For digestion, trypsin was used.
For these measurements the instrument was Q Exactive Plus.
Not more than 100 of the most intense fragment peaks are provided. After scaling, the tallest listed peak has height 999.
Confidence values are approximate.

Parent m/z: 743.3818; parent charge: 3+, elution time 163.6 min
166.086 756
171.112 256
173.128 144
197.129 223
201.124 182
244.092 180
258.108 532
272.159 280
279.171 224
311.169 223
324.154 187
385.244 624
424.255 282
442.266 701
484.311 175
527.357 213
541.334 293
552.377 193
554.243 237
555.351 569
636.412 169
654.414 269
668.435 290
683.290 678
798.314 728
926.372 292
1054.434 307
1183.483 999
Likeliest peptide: GIISALLVPPETEEDQQELF
Confidence: probable
Mods: none; Molecular formula: C100H158N22O35; Monoisotopic mass: 2227.1260 Da; Mass error: -1.1 ppm; Cleavage: one end was not made by the enzyme
Annotation:
m/z 166.086: y1+
m/z 442.266: b5+
m/z 683.290: internal PPETEE
m/z 385.244: internal IISA
m/z 555.351: b6+
m/z 668.435: b7+
m/z 424.255: b5-H2O+
m/z 272.159: internal ISA
m/z 171.112: b2+
m/z 554.243: internal PPETE
m/z 279.171: y2+
m/z 527.357: a6+
m/z 324.154: internal PPE